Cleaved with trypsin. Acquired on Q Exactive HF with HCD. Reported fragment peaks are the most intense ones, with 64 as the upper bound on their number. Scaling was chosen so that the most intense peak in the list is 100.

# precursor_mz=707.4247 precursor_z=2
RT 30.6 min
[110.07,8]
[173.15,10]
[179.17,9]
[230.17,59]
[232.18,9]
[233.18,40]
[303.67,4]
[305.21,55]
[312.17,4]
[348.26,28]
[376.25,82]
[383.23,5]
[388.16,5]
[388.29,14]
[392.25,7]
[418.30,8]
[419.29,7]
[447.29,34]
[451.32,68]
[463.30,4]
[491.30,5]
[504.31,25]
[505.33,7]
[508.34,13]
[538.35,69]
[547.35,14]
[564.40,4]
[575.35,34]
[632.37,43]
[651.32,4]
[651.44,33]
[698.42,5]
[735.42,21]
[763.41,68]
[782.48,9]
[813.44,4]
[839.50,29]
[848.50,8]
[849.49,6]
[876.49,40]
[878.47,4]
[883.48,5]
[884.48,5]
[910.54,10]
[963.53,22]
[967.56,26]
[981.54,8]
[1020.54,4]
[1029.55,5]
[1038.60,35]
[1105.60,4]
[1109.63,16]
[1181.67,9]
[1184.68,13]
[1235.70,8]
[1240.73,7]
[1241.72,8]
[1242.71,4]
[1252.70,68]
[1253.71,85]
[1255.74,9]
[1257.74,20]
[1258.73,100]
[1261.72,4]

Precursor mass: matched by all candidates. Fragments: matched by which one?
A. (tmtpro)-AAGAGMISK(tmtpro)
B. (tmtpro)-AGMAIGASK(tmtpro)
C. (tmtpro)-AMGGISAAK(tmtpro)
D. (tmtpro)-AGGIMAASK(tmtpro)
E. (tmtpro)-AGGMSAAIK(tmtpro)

It is A, (tmtpro)-AAGAGMISK(tmtpro). Compare the matched b and y ions: 16 for A, 7 for B, 4 for C, 7 for D and 6 for E.

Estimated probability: 99%
What each peak is: y1 at 451.32; y2 at 538.35; y3 at 651.44; y4 at 782.48; y5 at 839.50; y6 at 910.54; y7 at 967.56; y8 at 1038.60; b1 at 376.25; b2 at 447.29; b3 at 504.31; b4 at 575.35; b5 at 632.37; b6 at 763.41; b7 at 876.49; b8 at 963.53; a1 at 348.26; a2 at 419.29; a4 at 547.35; a6 at 735.42; a7 at 848.50; parent-H2O 2+ at 698.42; intact tag at 305.21